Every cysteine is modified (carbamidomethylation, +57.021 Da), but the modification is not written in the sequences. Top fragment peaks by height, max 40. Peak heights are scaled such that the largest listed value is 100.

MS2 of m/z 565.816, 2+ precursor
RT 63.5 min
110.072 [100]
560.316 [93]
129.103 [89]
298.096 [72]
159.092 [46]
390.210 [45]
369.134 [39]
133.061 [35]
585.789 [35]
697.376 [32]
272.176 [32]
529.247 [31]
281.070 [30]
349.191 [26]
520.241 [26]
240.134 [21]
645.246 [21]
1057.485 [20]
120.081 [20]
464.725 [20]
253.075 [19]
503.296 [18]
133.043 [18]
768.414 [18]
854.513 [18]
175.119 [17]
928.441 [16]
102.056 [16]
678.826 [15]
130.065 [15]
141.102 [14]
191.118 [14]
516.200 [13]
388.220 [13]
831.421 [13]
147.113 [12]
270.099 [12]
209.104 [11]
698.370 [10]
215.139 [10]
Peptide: TIRLELQGSN
Confidence: 45%
Other candidates: something unlisted, probability 55%
Neutral mass: 1129.617 Da
Assigned peaks: y1 at 133.061, b7 at 854.513, Imm-E at 102.056, b2 at 215.139

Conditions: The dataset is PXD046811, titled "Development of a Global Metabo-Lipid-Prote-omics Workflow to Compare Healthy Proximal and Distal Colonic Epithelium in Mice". The sample was sourced from Mus musculus. Proximal and distal colonic epithelium of healthy wild-type mice were compared using a combined metabolomics, lipidomics and proteomics workflow. Each colon region was sampled from four mice in three biopsies each. The proteomics data are label-free. The sample: genotype: wild type; health: healthy. The digesting enzyme was trypsin. Acquisition: HCD on Q Exactive HF-X.